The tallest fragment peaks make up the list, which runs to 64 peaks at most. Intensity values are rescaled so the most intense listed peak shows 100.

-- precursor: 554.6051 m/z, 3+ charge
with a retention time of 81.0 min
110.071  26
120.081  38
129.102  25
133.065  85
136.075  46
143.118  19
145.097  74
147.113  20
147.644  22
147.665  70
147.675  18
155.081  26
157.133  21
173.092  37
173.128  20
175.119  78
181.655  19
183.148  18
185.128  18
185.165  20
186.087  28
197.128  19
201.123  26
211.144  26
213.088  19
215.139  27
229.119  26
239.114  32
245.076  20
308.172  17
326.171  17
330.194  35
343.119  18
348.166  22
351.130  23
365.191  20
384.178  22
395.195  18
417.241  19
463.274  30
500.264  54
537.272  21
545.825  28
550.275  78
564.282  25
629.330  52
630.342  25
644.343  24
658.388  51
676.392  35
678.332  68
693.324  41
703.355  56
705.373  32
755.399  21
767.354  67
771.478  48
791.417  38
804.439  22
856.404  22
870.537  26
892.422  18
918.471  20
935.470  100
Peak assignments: 110.071 imm H | 145.097 a(2) | 155.081 b(2)-H2O | 173.092 b(2) | 175.119 y(1) | 395.195 y(6)-NH3++ | 417.241 y(3) | 564.282 y(4) | 629.330 y(5)-CH4SO | 693.324 y(5) | 856.404 b(8)
Candidates:
#1 ATGHITQM[Oxidation]IEM[Oxidation]IER (prob. 90%)
Chemical formula: C68H116N20O24S2; Calculated monoisotopic mass: 1660.7913 Da; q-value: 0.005; Source protein: Cysteine--tRNA ligase (cysS, P9WFW1); Location: 119-132; Organism: Mycobacterium tuberculosis; Stretches of unproven order: A1-T2, G3-M8, I12-E13

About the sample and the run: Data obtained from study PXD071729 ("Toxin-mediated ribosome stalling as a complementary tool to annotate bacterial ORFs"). The sample originates from Mycobacterium tuberculosis H37Rv. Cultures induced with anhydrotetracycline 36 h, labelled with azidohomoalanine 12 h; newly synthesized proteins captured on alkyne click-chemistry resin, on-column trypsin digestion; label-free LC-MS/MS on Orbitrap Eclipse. Digestion enzyme: trypsin. Source instrument: Orbitrap Eclipse.